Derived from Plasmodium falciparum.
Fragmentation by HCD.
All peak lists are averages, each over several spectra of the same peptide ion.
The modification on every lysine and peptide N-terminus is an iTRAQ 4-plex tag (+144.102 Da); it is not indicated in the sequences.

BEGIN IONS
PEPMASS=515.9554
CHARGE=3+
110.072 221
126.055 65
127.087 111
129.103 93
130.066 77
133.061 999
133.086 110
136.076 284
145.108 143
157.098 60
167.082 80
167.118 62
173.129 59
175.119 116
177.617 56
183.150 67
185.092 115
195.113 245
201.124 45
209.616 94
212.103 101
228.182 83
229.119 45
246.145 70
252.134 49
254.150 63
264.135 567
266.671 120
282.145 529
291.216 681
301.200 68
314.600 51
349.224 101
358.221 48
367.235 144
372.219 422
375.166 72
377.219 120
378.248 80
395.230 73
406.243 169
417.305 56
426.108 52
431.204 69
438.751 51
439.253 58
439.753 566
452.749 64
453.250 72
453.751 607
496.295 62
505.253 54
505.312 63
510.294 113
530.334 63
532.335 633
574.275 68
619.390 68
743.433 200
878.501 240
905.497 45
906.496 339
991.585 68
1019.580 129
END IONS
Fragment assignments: 133.061 (y1 +N), 246.145 (y2 +I), 417.305 (b1 +K), 532.335 (b2 +D), 266.671 (b2++), 743.433 (b4 +PN), 372.219 (b4++), 906.496 (b5 +Y), 453.751 (b5++), 1019.580 (b6 +I), 510.294 (b6++), 229.119 (y2-NH3), 878.501 (a5), 991.585 (a6), 264.135 (int. PPS-H2O), 282.145 (int. PPS), 375.166 (int. PNY), 395.230 (int. IPPS), 136.076 (immonium Y), 145.108 (cleaved tag)
Proposed peptides: {"KDPNYIPPSIN": "very strong, 99%"}
PTMs: only the fixed ones
Formula: C65[13C]6H112N16[15N]2O20
Share of listed intensity explained: 54%